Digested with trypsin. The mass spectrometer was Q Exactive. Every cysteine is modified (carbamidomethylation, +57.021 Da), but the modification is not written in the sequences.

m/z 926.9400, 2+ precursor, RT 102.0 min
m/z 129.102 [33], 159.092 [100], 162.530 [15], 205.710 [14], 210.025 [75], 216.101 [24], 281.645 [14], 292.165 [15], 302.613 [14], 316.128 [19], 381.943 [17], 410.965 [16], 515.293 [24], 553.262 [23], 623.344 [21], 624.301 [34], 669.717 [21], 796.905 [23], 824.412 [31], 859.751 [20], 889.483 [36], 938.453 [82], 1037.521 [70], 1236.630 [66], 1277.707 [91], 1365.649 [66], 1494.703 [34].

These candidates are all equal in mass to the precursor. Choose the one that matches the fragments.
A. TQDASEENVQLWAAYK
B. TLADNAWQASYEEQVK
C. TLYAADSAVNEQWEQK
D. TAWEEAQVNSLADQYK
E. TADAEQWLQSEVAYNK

(D)

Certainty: 0.99
Peaks accounted for:
129.102,y1-H2O
159.092,Imm-W
292.165,y2-H2O
316.128,int. WE
553.262,y4
624.301,y5
824.412,y7
938.453,y8
1037.521,y9
1236.630,y11
1365.649,y12
1494.703,y13